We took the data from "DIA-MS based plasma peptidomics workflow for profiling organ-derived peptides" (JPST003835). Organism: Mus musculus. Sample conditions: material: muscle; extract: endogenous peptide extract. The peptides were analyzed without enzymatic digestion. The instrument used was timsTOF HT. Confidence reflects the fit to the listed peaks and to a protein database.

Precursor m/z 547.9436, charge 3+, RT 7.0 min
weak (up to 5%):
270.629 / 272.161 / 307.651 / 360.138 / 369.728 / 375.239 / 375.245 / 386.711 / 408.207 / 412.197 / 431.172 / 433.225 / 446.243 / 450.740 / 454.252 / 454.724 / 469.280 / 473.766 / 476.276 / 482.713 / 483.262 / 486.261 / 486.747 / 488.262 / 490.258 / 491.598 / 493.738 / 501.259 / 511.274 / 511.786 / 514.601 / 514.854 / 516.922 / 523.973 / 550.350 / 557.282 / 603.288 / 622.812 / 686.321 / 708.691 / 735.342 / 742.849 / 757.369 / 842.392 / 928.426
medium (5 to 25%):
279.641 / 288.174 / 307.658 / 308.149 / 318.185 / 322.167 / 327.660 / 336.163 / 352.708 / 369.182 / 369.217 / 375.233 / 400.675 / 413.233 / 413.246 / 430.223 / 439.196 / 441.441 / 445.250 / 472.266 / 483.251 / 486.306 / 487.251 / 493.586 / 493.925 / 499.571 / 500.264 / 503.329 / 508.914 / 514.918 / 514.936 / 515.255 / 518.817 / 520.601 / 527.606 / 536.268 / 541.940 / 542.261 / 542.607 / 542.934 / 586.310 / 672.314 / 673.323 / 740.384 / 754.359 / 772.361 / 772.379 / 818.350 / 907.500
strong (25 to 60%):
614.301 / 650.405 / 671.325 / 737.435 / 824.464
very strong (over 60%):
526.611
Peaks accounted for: y3 (375.233); y4 (503.329); y5 (650.405); y6 (737.435); y6(2+) (369.217); y7 (824.464); y8(2+) (486.261); b5 (500.264); b6 (557.282); b7 (614.301); b7(2+) (307.651); b8 (671.325); b8(2+) (336.163); b9 (818.350); y4-17 (486.306); y8-64 (907.500); y8-64(2+) (454.252); b4-17 (412.197); b6-17(2+) (270.629); b9-18(2+) (400.675); b11-64 (928.426); b15-17(2+) (754.359); a5 (472.266); a7 (586.310); p-64(3+) (526.611); p-18(3+) (541.940); p-17(3+) (542.261)
Sequences that fit: {"RGSQAGGGM[+15.9949]SSFKTRV": "99%"}
Error: +2.2 ppm | Intensity explained: 48% | Bonds covered: 9 of 15 | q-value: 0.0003 | Protein match: Seminal vesicle secretory protein 5 (Svs5, P30933) | Taxon: Mus musculus | Neutral mass: 1640.809 Da